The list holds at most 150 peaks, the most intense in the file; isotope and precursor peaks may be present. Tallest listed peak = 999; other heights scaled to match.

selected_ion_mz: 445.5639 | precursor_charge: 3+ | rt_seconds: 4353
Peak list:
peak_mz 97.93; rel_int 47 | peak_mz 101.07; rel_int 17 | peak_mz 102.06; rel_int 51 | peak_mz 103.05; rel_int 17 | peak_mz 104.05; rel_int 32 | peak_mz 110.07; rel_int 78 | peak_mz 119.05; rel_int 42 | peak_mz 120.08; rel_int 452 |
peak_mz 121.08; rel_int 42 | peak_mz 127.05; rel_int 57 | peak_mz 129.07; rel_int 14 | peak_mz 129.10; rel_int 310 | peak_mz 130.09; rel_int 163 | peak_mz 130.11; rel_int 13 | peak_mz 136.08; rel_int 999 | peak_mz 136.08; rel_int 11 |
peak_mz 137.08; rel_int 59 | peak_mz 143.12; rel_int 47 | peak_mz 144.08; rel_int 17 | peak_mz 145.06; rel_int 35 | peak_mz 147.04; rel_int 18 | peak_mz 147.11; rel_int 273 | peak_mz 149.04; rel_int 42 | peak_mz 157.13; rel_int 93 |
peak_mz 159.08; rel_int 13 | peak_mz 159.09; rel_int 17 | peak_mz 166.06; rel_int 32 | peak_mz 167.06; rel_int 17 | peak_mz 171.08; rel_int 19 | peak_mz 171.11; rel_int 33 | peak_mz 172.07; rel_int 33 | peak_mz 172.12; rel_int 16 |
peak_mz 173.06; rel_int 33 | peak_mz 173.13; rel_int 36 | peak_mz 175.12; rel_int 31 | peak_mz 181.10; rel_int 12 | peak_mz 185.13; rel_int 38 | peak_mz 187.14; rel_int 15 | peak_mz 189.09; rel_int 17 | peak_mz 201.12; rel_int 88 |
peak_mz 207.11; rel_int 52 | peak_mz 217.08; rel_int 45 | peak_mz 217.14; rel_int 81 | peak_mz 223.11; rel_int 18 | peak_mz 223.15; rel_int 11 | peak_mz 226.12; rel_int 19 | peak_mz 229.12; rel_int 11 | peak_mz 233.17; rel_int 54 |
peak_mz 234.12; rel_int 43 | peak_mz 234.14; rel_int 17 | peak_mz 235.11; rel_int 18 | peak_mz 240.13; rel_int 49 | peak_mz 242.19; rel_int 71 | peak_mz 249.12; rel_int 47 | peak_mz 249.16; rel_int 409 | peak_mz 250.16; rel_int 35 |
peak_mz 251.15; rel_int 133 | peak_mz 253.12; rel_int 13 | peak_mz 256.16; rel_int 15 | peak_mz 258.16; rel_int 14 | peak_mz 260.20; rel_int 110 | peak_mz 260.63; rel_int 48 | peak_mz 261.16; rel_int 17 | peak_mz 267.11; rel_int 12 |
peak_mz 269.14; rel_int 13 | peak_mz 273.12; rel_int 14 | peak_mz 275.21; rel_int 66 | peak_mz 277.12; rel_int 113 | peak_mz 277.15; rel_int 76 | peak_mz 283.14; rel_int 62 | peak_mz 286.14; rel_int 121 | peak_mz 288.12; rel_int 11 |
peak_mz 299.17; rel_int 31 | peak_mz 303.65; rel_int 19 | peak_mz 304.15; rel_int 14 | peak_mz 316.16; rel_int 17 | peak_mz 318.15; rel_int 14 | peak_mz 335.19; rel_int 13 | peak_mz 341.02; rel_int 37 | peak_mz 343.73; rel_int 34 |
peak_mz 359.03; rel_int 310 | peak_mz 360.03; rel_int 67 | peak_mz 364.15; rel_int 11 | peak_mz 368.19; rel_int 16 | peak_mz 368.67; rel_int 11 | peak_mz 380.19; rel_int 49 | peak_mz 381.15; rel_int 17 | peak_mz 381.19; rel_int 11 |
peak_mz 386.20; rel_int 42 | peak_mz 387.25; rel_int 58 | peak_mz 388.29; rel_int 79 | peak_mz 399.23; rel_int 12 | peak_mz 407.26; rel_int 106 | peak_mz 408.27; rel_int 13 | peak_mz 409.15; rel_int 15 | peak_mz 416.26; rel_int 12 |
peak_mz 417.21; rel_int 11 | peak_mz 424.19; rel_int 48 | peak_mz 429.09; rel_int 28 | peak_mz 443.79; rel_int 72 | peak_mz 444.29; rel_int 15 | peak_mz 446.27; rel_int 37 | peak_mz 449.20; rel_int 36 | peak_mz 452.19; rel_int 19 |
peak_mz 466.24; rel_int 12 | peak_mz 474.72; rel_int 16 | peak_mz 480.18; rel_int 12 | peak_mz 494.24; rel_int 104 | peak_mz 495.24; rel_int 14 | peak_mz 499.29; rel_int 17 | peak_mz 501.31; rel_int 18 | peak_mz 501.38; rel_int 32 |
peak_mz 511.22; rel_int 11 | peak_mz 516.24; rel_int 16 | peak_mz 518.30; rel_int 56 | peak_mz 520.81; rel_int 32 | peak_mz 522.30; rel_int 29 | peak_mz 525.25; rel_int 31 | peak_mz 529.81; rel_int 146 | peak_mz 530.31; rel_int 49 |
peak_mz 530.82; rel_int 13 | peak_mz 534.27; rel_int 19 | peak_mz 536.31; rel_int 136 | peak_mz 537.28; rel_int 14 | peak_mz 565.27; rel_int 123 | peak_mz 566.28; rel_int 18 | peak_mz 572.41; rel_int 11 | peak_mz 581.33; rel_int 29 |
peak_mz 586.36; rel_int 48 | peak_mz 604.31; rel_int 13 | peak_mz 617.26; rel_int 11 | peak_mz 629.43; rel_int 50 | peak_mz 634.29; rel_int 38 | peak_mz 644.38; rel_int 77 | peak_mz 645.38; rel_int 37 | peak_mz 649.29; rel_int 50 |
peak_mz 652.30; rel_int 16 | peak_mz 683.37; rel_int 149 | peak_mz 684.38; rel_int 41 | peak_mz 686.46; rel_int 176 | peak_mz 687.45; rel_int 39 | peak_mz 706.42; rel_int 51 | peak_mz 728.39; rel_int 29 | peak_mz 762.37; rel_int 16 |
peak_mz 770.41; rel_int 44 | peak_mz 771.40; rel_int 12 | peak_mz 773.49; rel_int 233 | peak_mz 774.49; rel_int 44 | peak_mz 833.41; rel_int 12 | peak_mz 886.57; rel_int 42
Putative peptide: LHENASFEFLK [very strong]
Modifications: none
Formula: C62H91N15O18
Calculated monoisotopic mass: 1333.6667 Da
Intensity explained: 33%
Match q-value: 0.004
Termini: one end was not made by the enzyme
Order not shown by the fragments: L1-H2
Fragment annotation:
120.08 imm(F)
129.10 y1-H2O+
147.11 y1+
130.09 y1-NH3+
683.37 y5+
536.31 y4+
251.15 b2+
565.27 b5+
260.20 y2+
407.26 y3+
494.24 b4+
110.07 imm(H)
242.19 y2-H2O+
283.14 b5++
518.30 y4-H2O+
102.06 imm(E)
380.19 b3+
424.19 FEF internal
770.41 y6+
121.08 imm(F) 13C
684.38 y5+ 13C
634.29 b6-H2O+
452.19 HENA internal
566.28 b5+ 13C
381.15 HEN internal
652.30 b6+
318.15 b6-NH3++
495.24 b4+ 13C
273.12 NAS internal
130.11 y1-H2O+ 13C
408.27 y3+ 13C
771.40 y6+ 13C
466.24 a4+
223.15 a2+
364.15 SFE internal
381.19 b3+ 13C
511.22 SFEF internal

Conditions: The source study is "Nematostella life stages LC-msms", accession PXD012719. The sample analysed here came from Nematostella vectensis. Proteins were cut into peptides with trypsin. Acquisition: HCD on Q Exactive.